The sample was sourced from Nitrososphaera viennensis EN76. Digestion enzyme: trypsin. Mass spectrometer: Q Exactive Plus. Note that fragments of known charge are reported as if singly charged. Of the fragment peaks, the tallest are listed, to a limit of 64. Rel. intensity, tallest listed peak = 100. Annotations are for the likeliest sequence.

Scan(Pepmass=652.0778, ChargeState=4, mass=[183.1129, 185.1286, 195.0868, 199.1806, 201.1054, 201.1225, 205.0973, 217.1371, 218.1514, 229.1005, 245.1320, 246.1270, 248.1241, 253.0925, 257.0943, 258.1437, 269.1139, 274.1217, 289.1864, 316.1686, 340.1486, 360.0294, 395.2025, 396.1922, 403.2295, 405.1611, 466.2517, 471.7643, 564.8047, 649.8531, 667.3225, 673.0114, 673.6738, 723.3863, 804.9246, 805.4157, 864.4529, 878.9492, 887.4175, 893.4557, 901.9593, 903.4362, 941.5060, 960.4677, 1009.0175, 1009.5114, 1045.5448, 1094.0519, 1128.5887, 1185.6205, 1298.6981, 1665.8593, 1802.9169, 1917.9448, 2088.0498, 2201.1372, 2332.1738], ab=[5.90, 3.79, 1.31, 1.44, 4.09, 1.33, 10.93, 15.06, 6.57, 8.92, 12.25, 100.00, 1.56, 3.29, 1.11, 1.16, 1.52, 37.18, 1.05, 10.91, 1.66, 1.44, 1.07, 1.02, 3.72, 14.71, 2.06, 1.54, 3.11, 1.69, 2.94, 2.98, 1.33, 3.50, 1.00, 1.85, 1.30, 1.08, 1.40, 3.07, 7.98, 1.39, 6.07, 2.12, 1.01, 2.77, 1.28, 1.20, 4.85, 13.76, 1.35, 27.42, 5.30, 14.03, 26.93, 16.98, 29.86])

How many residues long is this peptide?
23 residues.

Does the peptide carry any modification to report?
Affirmative: carbamidomethylation on C1.

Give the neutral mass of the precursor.
(m/z − 1.00728) × 4 = 2604.282 Da.

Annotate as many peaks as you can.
[(218.1514, "y2 +AK"), (289.1864, "y3 +A"), (403.2295, "y4 +N"), (1128.5887, "y10"), (564.8047, "y10²⁺"), (1185.6205, "y11 +G"), (1298.6981, "y12 +L"), (649.8531, "y12²⁺"), (723.3863, "y13²⁺ +F"), (804.9246, "y14²⁺ +Y"), (1665.8593, "y15 +G"), (1802.9169, "y16 +H"), (901.9593, "y16²⁺"), (1917.9448, "y17 +D"), (1009.0175, "y18²⁺ +V"), (673.0114, "y18³⁺"), (2088.0498, "y19 +A"), (2201.1372, "y20 +L"), (2332.1738, "y21 +M"), (274.1217, "b2 +C[Carbamidomethyl]L"), (405.1611, "b3 +M"), (201.1225, "y2-NH3"), (893.4557, "y16-NH3²⁺"), (246.1270, "a2"), (185.1286, "int. LA"), (195.0868, "int. HG"), (217.1371, "int. LM-CO"), (245.1320, "int. LM"), (253.0925, "int. DH"), (316.1686, "int. MLA")]

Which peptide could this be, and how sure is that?
C[Carbamidomethyl]LMLAVDHGYFLGPTERLENAAK
Match confidence: 99%